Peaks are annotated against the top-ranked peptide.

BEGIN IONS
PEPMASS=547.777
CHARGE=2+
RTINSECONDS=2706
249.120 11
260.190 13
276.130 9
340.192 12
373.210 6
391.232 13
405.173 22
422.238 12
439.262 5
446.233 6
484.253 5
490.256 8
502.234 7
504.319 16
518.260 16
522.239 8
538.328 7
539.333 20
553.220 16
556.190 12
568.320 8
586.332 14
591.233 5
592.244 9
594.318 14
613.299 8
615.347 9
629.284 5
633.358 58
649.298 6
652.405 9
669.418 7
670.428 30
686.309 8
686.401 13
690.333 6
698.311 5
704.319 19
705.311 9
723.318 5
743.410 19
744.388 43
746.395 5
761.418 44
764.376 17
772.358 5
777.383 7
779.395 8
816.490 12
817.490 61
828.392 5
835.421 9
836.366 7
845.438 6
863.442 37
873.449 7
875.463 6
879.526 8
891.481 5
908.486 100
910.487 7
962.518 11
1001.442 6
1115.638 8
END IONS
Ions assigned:
- 260.190: y2
- 391.232: y3
- 504.319: y4
- 633.358: y5
- 761.418: y6
- 908.486: y7
- 591.233: b5
- 704.319: b6
- 615.347: y5-H2O
- 743.410: y6-H2O
- 744.388: y6-NH3
- 446.233: y7-NH3²⁺
- 686.309: b6-H2O
- 405.173: EFQ internal
- 502.234: QELM internal
- 518.260: FQEL internal
- 705.311: b6 isotope
ID: GEFQELMKL (very high, 99%)
PTMs: none | Elemental formula: C49H79N11O15S | Intensity explained: 44% | Source protein: Mediator of RNA polymerase II transcription subunit 4 (MED4, Q9NPJ6) | Residues: 74-82

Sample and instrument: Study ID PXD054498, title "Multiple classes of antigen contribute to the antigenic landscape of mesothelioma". Material from Homo sapiens was analysed. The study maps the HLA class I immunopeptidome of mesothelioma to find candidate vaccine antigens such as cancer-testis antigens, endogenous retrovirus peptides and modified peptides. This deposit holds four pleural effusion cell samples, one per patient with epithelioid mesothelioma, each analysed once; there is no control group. Sample conditions: material: pleural effusion cells; clinical group: epithelioid malignant pleural mesothelioma; extract: HLA class I peptides (W6/32 immunoprecipitation). No protease was added before measurement. Run on Bruker Daltonics timsTOF series.